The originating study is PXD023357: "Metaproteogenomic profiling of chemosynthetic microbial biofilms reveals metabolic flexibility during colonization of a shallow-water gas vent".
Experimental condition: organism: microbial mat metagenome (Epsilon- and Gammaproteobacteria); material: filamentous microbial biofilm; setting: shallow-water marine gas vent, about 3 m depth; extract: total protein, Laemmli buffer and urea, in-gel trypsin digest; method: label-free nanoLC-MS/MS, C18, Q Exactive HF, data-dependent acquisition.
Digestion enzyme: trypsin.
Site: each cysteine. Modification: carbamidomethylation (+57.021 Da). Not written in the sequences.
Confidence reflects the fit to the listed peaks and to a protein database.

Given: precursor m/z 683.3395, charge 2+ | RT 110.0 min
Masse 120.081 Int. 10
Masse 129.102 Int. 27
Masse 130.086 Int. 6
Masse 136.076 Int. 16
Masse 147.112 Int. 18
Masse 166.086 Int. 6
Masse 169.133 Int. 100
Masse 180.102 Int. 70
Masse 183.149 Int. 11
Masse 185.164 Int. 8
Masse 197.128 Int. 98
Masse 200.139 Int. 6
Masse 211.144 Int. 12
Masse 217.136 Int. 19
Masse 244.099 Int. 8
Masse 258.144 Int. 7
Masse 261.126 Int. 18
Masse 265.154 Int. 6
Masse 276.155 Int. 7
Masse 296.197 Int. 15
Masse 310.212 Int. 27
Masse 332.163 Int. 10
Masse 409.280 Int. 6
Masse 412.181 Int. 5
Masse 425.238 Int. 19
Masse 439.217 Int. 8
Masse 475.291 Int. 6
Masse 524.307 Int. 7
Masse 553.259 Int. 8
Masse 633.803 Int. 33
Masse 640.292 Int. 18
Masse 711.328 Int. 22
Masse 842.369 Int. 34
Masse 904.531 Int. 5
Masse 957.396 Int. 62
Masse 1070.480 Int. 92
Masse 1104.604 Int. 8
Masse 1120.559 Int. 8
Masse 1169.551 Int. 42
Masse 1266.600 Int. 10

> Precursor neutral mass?
The expression (m/z − 1.00728) × 2 evaluates to 1364.664 Da.

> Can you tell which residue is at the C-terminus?
K, lysine.

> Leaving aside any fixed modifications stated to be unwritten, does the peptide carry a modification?
No modification to report.

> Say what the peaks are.
147.112 (y1 +K), 276.155 (y2 +E), 439.217 (y3 +Y), 553.259 (y4 +N), 640.292 (y5 +S), 711.328 (y6 +A), 842.369 (y7 +M), 957.396 (y8 +D), 1070.480 (y9 +L), 1169.551 (y10 +V), 1266.600 (y11 +P), 633.803 (y11++), 197.128 (b2 +VP), 296.197 (b3 +V), 409.280 (b4 +L), 524.307 (b5 +D), 129.102 (y1-H2O), 130.086 (y1-NH3), 258.144 (y2-H2O), 169.133 (a2), 310.212 (int. PVL), 425.238 (int. PVLD), 136.076 (immonium Y)

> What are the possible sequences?
VPVLDMASNYEK
How sure: 99%

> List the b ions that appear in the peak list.
b2, b3, b4 and b5.